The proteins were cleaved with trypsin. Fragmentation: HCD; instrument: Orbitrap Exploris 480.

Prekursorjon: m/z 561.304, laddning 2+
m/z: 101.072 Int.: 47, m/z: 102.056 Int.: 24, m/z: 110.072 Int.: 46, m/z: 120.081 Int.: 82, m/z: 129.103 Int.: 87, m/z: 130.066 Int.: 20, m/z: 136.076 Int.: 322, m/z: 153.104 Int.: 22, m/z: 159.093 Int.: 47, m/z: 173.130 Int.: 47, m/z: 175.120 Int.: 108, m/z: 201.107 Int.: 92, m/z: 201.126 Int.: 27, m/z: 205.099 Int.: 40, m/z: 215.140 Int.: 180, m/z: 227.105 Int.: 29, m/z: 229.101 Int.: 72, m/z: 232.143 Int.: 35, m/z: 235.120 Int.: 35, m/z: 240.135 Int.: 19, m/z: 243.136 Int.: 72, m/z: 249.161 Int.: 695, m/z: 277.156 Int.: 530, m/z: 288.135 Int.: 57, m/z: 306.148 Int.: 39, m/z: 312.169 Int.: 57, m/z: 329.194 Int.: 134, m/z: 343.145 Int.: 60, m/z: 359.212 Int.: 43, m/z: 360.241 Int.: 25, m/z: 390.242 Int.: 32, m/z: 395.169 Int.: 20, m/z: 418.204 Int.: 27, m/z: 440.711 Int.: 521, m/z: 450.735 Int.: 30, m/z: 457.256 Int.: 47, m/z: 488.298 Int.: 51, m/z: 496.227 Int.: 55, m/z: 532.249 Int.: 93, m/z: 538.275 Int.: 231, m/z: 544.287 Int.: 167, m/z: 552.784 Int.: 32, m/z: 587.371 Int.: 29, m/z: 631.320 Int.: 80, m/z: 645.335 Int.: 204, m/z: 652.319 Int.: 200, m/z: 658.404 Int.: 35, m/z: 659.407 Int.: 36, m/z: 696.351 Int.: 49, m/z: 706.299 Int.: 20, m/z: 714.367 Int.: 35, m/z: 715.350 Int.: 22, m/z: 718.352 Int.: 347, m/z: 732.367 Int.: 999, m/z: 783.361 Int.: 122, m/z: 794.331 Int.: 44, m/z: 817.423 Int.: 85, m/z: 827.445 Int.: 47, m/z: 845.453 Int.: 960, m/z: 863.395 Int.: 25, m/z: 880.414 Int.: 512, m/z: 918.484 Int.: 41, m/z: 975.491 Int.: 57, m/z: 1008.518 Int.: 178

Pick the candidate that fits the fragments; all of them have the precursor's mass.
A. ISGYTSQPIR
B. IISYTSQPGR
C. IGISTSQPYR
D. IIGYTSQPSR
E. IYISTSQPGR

Pick E, IYISTSQPGR.

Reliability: 0.99
Fragment matches: 732.367 y(7) | 845.453 y(8) | 249.161 a(2) | 277.156 b(2) | 136.076 Imm-Y | 645.335 y(6) | 1008.518 y(9) | 544.287 y(5) | 329.194 y(3) | 175.120 y(1) | 312.169 y(3)-NH3 | 101.072 Imm-Q | 827.445 y(8)-H2O | 173.130 internal IS-CO | 457.256 y(4) | 232.143 y(2) | 390.242 b(3) | 201.126 internal IS
Likely interfering peptide: FGTVSVNGEGR, charge 2, m/z 561.78; its peaks: 205.099 b(2) | 306.148 b(3) | 418.204 y(4) | 532.249 y(5) | 631.320 y(6) | 718.352 y(7) | 817.423 y(8) | 975.491 y(10)